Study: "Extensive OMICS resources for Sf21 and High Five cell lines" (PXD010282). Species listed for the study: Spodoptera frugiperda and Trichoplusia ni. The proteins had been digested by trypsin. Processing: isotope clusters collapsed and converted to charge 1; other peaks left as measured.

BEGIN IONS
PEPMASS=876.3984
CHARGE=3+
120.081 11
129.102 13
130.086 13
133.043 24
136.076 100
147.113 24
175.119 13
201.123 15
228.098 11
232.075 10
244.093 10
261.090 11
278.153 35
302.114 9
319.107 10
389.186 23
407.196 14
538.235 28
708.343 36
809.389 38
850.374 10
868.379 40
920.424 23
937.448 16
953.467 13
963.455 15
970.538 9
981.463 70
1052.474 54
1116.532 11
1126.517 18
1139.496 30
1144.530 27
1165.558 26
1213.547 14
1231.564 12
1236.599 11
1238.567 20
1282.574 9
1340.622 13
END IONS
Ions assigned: 129.102 (y1-H2O); 130.086 (y1-NH3); 133.043 (immonium C(cam)); 136.076 (immonium Y); 147.113 (y1); 201.123 (internal-SI); 232.075 (internal-C(cam)A); 244.093 (internal-DQ); 261.090 (internal-ME); 278.153 (y2); 319.107 (internal-SC(cam)A); 389.186 (y3-H2O); 407.196 (y3); 538.235 (y4); 708.343 (y6); 809.389 (y7); 850.374 (b9-H2O); 868.379 (b9); 920.424 (y8-NH3); 937.448 (y8); 953.467 (a10); 963.455 (b10-H2O); 981.463 (b10); 1052.474 (y9); 1116.532 (a11); 1126.517 (b11-H2O); 1144.530 (b11); 1165.558 (y10); 1213.547 (b12-H2O); 1231.564 (b12); 1236.599 (y11)
Sequence: AATN(deam)GHSIDIYSC(cam)ALDQTGLMEMK [0.85]
Mods: deamidation on N4 and carbamidomethylation on C13
Monoisotopic mass: 2626.1713 Da
Matched intensity: 86%
Bonds covered: 14 of 23
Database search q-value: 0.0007
Measured neutral mass: 2626.173 Da